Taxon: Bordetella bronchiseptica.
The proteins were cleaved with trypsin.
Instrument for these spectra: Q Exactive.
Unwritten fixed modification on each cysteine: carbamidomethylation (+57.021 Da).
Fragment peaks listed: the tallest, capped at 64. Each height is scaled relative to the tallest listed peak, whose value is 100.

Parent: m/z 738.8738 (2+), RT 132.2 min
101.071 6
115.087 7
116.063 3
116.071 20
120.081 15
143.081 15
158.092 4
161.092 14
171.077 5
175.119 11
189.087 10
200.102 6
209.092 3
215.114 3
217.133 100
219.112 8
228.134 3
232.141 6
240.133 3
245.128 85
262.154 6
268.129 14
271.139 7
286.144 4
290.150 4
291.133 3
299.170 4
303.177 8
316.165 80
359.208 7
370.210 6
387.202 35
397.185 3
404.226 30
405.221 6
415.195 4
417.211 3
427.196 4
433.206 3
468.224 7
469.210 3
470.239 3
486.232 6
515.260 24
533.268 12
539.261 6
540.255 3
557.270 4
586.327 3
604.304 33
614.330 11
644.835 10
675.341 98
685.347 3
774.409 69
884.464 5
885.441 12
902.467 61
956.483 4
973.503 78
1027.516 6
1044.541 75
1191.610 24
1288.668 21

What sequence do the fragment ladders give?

Precursor m/z = 738.8738, charge = 2+, neutral mass = 1475.733 Da.

With water plus a proton (19.018) as the starting point, the y ladder from the C-terminus reads:
y1 175.119: +156.101 = R
y2 232.141: +57.022 = G
y3 303.177: +71.036 = A
y4 404.226: +101.049 = T
y5 533.268: +129.042 = E
y6 604.304: +71.036 = A
y7 675.341: +71.037 = A
y8 774.409: +99.068 = V
y9 902.467: +128.058 = Q
y10 973.503: +71.036 = A
y11 1044.541: +71.038 = A
y12 1191.610: +147.069 = F
y13 1288.668: +97.058 = P
Taking the last y ion from MH+ leaves 188.07 = a gap that fits G + M, or S + T (order open)

Take a proton (1.007) as the start and read the b series from the N-terminus:
b2 189.087: +188.080 = a gap that fits G + M, or S + T (order open)
b4 433.206: +244.119 = a gap that fits F + P, or L/I + M (order open)

Together the steps give <188.080>PFAAQVAAETAGR, with each open stretch written as its mass.

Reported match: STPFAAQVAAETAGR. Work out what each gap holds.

- ST: calculated 188.080, observed 188.080
The peptide's calculated mass is 1475.737 Da.

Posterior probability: 99%
Fragment annotation:
* 175.119 = y1
* 232.141 = y2
* 303.177 = y3
* 404.226 = y4
* 533.268 = y5
* 604.304 = y6
* 675.341 = y7
* 774.409 = y8
* 902.467 = y9
* 973.503 = y10
* 1044.541 = y11
* 1191.610 = y12
* 1288.668 = y13
* 644.835 = y13 2+
* 189.087 = b2
* 433.206 = b4
* 158.092 = y1-NH3
* 215.114 = y2-NH3
* 387.202 = y4-NH3
* 515.260 = y5-H2O
* 884.464 = y9-H2O
* 885.441 = y9-NH3
* 956.483 = y10-NH3
* 1027.516 = y11-NH3
* 171.077 = b2-H2O
* 268.129 = b3-H2O
* 415.195 = b4-H2O
* 486.232 = b5-H2O
* 557.270 = b6-H2O
* 161.092 = a2
* 115.087 = AA-CO internal
* 143.081 = AA internal
* 200.102 = AQ internal
* 217.133 = PF-CO internal
* 219.112 = FA internal
* 228.134 = QV internal
* 245.128 = PF internal
* 271.139 = AAQ internal
* 290.150 = FAA internal
* 299.170 = AQV internal
* 316.165 = PFA internal
* 370.210 = AAQV internal
* 417.211 = TPFA internal
* 614.330 = PFAAQV internal
* 101.071 = imm. Q
* 120.081 = imm. F